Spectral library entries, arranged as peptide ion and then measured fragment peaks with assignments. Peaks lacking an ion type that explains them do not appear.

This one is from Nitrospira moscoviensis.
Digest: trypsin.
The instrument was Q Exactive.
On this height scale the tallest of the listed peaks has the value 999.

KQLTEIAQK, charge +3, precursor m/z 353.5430
74.060	203	y1++
84.045	274	immonium E-H2O
84.081	587	immonium K-NH3
86.096	999	immonium L/I
101.071	149	immonium Q
102.055	282	immonium E
120.080	164	b2-H2O++
129.102	443	y1-H2O
130.086	197	y1-NH3
147.112	301	y1
239.149	59	b2-H2O
240.132	113	b2-NH3
257.159	116	b2
258.142	135	y2-NH3
275.169	58	y2
346.206	211	y3
370.242	56	b3
453.279	61	b4-H2O
459.290	77	y4
600.331	57	b5
Confidence: 99%

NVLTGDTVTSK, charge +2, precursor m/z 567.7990
84.081	95	immonium K-NH3
86.097	363	immonium L/I
87.055	28	a1
88.039	64	immonium D
129.101	135	y1-H2O
130.086	157	y1-NH3
147.112	74	y1
186.123	999	a2
214.117	344	b2
327.201	61	b3
335.190	135	y3
375.148	32	TGDT internal
535.305	62	y5
808.400	160	y8
903.474	36	y9-H2O
921.479	117	y9
Confidence: 99%

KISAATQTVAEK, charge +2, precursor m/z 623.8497
86.097	66	immonium L/I
101.107	107	a1
102.055	15	immonium E
129.102	999	y1-H2O
130.086	49	y1-NH3
147.112	99	y1
214.190	32	a2
224.175	45	b2-H2O
225.158	26	b2-NH3
230.112	32	SAA internal
242.184	74	b2
258.143	65	y2-H2O
276.154	38	y2
313.147	28	TQT-H2O internal
329.180	24	y3-H2O
329.216	25	b3
331.160	20	TQT internal
347.190	107	y3
402.197	15	ATQT internal
441.755	33	b9-H2O++
446.257	40	y4
547.303	57	y5
776.407	63	y7
783.428	21	b8-H2O
801.440	17	b8
847.443	49	y8
918.474	44	y9
1005.513	237	y10
1118.587	50	y11
Confidence: 99%